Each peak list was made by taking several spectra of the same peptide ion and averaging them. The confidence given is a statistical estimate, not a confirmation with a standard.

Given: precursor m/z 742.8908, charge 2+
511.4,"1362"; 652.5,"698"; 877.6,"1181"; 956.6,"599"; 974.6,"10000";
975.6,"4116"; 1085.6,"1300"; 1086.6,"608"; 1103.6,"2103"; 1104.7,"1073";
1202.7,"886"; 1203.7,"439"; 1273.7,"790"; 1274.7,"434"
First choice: PNAVEPPQVTFSAK (confidence 90%)
Mods: none
Elemental formula: C67H105N17O21
Calculated monoisotopic mass: 1483.7671 Da
Backbone bonds with an ion: 6 of 13
Order not shown by the fragments: P1-N2, P7-Q8, V9-K14
Marked peaks: 652.5 y6+, 877.6 y8+, 974.6 y9+, 1103.6 y10+, 1202.7 y11+, 1273.7 y12+, 511.4 b5+, 956.6 y9-H2O+, 1085.6 y10-H2O+, 975.6 y9+ isotope, 1104.7 y10+ isotope, 1203.7 y11+ isotope, 1274.7 y12+ isotope

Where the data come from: Organism of origin: Zea mays. The spectra were recorded with HCD fragmentation. Low-resolution MS/MS; allow 0.5 m/z on fragment masses.